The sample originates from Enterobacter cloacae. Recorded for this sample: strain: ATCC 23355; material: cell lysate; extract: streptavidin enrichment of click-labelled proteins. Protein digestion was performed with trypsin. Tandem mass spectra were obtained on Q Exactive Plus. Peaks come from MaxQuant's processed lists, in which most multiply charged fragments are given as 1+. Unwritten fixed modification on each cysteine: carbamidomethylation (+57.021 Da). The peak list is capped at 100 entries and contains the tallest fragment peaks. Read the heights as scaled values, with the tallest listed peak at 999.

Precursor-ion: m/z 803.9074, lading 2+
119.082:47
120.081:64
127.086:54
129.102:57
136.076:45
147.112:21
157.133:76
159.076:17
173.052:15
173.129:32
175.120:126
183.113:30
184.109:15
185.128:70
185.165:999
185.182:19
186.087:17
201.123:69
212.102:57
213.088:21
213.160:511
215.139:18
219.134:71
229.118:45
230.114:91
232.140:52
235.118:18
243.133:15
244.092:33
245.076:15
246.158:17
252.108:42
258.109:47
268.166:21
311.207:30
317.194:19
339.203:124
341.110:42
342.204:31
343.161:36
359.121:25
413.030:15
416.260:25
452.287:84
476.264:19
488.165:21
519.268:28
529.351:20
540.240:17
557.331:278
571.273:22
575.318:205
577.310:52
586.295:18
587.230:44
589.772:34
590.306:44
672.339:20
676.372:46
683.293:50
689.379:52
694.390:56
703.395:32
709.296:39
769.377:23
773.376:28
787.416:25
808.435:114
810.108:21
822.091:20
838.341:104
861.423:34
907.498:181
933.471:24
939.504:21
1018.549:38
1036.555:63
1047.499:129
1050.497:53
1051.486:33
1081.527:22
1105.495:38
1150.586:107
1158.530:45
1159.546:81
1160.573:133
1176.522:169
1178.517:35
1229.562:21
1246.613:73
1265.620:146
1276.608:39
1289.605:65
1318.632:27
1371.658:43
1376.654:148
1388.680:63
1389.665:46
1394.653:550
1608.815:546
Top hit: LVEDNEVNHPGLAIS [secure, 99%]
Mods: none
Formula: C69H111N19O25
Precursor error: +0.2 ppm
Explained intensity: 55%
Cleavages seen: 9 of 14
Neutral mass: 1605.800 Da
Residues the ladder does not order: L1-V2, P10-A13, I14-S15
Interpreted peaks:
* 219.134 = y2
* 557.331 = y6
* 694.390 = y7
* 808.435 = y8
* 907.498 = y9
* 1036.555 = y10
* 1150.586 = y11
* 1265.620 = y12
* 1394.653 = y13
* 213.160 = b2
* 342.204 = b3
* 571.273 = b5
* 1050.497 = b9
* 1388.680 = b13
* 201.123 = y2-H2O
* 676.372 = y7-H2O
* 1376.654 = y13-H2O
* 683.293 = b6-NH3
* 1371.658 = b13-NH3
* 185.165 = a2
* 157.133 = internal-LA-CO
* 185.128 = internal-LA
* 229.118 = internal-VE
* 235.118 = internal-HP
* 244.092 = internal-NE
* 245.076 = internal-ED
* 252.108 = internal-NH
* 268.166 = internal-PGL
* 339.203 = internal-PGLA
* 341.110 = internal-EDN-H2O
* 343.161 = internal-NEV
* 359.121 = internal-EDN
* 452.287 = internal-PGLAI
* 488.165 = internal-EDNE